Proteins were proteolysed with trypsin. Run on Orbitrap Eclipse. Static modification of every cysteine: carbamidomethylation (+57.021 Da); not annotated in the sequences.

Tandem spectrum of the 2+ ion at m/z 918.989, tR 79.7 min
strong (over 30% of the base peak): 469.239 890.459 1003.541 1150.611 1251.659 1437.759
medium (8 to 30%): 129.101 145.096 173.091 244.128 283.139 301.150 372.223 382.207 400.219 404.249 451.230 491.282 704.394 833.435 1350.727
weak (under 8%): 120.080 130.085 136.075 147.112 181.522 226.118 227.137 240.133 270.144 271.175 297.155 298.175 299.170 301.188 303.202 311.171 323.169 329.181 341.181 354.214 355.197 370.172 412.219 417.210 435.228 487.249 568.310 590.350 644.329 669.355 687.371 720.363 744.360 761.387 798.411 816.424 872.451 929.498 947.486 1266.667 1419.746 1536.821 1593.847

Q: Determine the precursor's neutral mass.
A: Take the m/z, subtract 1.00728, multiply what remains by 2, and you get 1835.963 Da.

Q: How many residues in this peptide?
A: Residues: 19.

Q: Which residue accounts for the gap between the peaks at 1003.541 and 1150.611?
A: A gap of 147.070 fits phenylalanine (F), residue mass 147.068.

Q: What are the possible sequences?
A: TAAGVSVTFLGENVSTGVK (0.99)

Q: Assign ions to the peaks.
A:
147.112  y1
303.202  y3
404.249  y4
491.282  y5
590.350  y6
704.394  y7
833.435  y8
890.459  y9
1003.541  y10
1150.611  y11
1251.659  y12
1350.727  y13
1437.759  y14
1536.821  y15
1593.847  y16
173.091  b2
244.128  b3
301.150  b4
400.219  b5
487.249  b6
687.371  b8
129.101  y1-H2O
130.085  y1-NH3
872.451  y9-H2O
1419.746  y14-H2O
226.118  b3-H2O
283.139  b4-H2O
382.207  b5-H2O
469.239  b6-H2O
568.310  b7-H2O
669.355  b8-H2O
816.424  b9-H2O
929.498  b10-H2O
145.096  a2
372.223  a5
299.170  int AAGV
120.080  immonium F

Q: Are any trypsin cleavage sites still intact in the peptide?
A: There are none.